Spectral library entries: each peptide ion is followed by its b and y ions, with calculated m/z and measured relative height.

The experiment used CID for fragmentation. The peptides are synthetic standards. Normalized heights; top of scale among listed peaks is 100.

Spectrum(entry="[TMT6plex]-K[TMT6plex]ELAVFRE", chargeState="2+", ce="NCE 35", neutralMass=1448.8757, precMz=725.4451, data=[(304.16,2,"y2"),(432.23,2,"y7^2"),(451.23,25,"y3"),(500.33,27,"b5^2"),(550.30,4,"y4"),(573.87,25,"b6^2"),(587.43,16,"b1"),(621.34,10,"y5"),(651.92,100,"b7^2"),(734.42,18,"y6"),(829.55,6,"b3"),(863.46,12,"y7"),(900.59,18,"b4"),(999.66,18,"b5"),(1146.73,10,"b6")])

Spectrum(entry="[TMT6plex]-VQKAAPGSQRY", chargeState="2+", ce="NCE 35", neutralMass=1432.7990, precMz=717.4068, data=[(329.24,2,"b1"),(338.18,8,"y2"),(389.70,2,"y7^2"),(441.27,2,"b7^2"),(457.30,6,"b2"),(466.24,8,"y3"),(484.79,6,"b8^2"),(489.26,6,"y9^2"),(548.82,6,"b9^2"),(553.27,8,"y4"),(585.39,33,"b3"),(610.29,12,"y5"),(626.87,100,"b10^2"),(656.43,56,"b4"),(707.35,54,"y6"),(727.47,67,"b5"),(778.38,23,"y7"),(824.52,4,"b6"),(849.42,21,"y8"),(881.54,4,"b7"),(968.57,6,"b8"),(1096.63,4,"b9")])

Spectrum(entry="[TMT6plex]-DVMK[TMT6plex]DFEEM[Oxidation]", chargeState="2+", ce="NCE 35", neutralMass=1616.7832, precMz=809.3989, data=[(345.20,14,"b1"),(444.27,5,"b2"),(466.79,7,"b4^2"),(524.30,100,"b5^2"),(571.21,4,"y4"),(575.31,5,"b3"),(597.83,10,"b6^2"),(662.35,55,"b7^2"),(726.88,70,"b8^2"),(932.56,3,"b4"),(1043.49,4,"y6"),(1047.59,11,"b5"),(1174.53,4,"y7"),(1194.66,2,"b6"),(1273.60,6,"y8"),(1323.70,3,"b7"),(1452.74,1,"b8")])

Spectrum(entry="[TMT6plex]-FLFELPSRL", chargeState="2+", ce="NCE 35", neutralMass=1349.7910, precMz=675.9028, data=[(357.71,1,"y6^2"),(377.24,24,"b1"),(472.29,27,"y4"),(490.32,25,"b2"),(585.37,88,"y5"),(610.36,55,"b8^2"),(637.39,18,"b3"),(714.41,14,"y6"),(766.43,100,"b4"),(861.48,32,"y7"),(879.52,57,"b5"),(974.57,32,"y8"),(976.57,3,"b6"),(1063.60,3,"b7")])